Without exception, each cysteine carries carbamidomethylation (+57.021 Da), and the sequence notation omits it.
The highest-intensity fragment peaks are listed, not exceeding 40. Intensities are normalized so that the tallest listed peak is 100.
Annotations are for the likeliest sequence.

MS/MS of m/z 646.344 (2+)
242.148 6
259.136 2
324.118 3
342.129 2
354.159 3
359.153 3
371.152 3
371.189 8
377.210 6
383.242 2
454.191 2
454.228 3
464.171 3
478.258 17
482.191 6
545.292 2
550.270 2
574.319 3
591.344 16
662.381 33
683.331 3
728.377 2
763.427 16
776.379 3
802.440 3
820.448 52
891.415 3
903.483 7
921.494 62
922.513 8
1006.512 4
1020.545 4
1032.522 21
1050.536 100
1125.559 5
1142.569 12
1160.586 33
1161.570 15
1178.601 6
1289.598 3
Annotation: 377.210 y3 | 478.258 y4 | 591.344 y5 | 662.381 y6 | 763.427 y7 | 820.448 y8 | 921.494 y9 | 1050.536 y10 | 1178.601 y11 | 242.148 b2 | 371.189 b3 | 259.136 y2-NH3 | 574.319 y5-NH3 | 802.440 y8-H2O | 903.483 y9-H2O | 1032.522 y10-H2O | 1160.586 y11-H2O | 1161.570 y11-NH3 | 454.228 b4-H2O | 683.331 b7-H2O | 359.153 internal QET
Interpretation: IQETGTALTTTR - 0.99
Modifications: none; Theoretical neutral mass: 1290.6779 Da; Intensity explained: 85%; Backbone bonds with an ion: 9 of 11; Neutral mass: 1290.673 Da

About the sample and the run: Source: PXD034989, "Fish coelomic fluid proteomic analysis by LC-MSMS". The digesting enzyme was trypsin. MS/MS acquired on timsTOF Pro.